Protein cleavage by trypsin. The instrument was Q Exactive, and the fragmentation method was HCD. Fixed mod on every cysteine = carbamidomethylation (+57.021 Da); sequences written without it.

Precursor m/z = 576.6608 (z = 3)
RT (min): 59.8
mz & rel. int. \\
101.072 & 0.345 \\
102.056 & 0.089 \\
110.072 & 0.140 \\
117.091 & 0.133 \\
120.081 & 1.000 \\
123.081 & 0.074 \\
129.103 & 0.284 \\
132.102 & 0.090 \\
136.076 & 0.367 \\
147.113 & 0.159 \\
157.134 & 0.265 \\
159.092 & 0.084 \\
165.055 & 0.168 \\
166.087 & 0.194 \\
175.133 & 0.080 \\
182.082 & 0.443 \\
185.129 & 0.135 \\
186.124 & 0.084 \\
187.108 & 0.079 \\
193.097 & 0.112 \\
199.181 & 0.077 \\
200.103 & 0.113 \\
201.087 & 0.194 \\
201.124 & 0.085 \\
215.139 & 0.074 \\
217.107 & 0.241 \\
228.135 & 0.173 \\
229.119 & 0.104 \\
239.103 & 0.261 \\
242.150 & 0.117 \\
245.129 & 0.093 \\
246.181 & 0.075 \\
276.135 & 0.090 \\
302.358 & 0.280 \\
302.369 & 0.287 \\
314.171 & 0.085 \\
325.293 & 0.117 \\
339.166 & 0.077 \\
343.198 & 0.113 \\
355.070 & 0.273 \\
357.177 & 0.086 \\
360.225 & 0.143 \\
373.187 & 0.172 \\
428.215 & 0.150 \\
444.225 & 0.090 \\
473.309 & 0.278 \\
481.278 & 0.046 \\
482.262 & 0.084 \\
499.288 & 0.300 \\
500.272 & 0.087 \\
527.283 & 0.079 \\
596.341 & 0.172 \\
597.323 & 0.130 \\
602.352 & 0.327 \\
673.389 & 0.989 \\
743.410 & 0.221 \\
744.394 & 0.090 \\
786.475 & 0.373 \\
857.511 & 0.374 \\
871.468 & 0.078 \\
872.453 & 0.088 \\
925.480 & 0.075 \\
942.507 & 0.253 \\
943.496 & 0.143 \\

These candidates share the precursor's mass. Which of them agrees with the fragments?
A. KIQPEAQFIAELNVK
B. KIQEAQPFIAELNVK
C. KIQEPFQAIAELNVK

Answer: C
Per candidate, the matched b and y ions number 9 for A, 9 for B and 13 for C.

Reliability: confident, 99%
Fragment ions: 101.072 (immonium Q) | 102.056 (immonium E) | 120.081 (immonium F) | 129.103 (y(1)-H2O) | 147.113 (y(1)) | 157.134 (int. AI-CO) | 185.129 (int. AI) | 200.103 (int. QA) | 201.087 (int. AE) | 228.135 (int. LN) | 242.150 (int. IQ) | 245.129 (int. PF) | 246.181 (y(2)) | 276.135 (int. FQ) | 314.171 (int. IAE) | 339.166 (int. ELN-H2O) | 343.198 (y(3)-NH3) | 357.177 (int. ELN) | 360.225 (y(3)) | 373.187 (int. PFQ) | 428.215 (int. AELN) | 444.225 (int. PFQA) | 473.309 (y(4)) | 481.278 (b(4)-H2O) | 482.262 (b(4)-NH3) | 499.288 (b(4)) | 596.341 (b(5)) | 602.352 (y(5)) | 673.389 (y(6)) | 743.410 (b(6)) | 786.475 (y(7)) | 857.511 (y(8)) | 871.468 (b(7)) | 925.480 (b(8)-NH3) | 942.507 (b(8))